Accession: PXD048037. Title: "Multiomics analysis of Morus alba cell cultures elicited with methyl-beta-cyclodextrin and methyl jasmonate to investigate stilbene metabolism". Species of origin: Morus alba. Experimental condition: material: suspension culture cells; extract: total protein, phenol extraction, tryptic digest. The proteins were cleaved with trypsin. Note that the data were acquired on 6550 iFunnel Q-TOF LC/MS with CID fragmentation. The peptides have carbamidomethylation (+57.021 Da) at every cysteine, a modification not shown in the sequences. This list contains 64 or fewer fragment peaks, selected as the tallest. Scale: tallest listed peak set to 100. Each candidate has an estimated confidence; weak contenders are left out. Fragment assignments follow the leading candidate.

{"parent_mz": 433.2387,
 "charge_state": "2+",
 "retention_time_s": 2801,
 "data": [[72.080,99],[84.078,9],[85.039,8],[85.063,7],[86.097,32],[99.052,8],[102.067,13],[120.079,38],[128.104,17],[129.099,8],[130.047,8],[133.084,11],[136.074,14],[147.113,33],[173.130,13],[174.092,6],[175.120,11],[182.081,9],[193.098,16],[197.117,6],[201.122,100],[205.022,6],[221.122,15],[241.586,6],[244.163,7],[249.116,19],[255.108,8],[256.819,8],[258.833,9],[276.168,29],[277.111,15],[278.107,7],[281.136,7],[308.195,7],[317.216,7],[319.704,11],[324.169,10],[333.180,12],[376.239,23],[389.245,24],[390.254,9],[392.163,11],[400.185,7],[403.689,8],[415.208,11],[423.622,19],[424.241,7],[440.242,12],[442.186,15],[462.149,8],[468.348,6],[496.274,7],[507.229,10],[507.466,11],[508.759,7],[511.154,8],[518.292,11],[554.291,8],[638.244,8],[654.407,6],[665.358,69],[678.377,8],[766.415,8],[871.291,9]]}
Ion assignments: b2 (201.122), imm(V) (72.080), y5 (665.358), imm(F) (120.079), imm(L/I) (86.097), y2 (276.168), y3 (389.245), a2 (173.130), y5²⁺ (333.180), y1 (175.120), y4 (518.292), y6 (766.415), prec-H2O²⁺ (424.241)
Best hit: VTFELTR
Estimated confidence: 0.90
PTMs: none
Error: -8.9 ppm
Cleavages seen: 6 of 6
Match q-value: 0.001
Order not fixed by the main ion series: none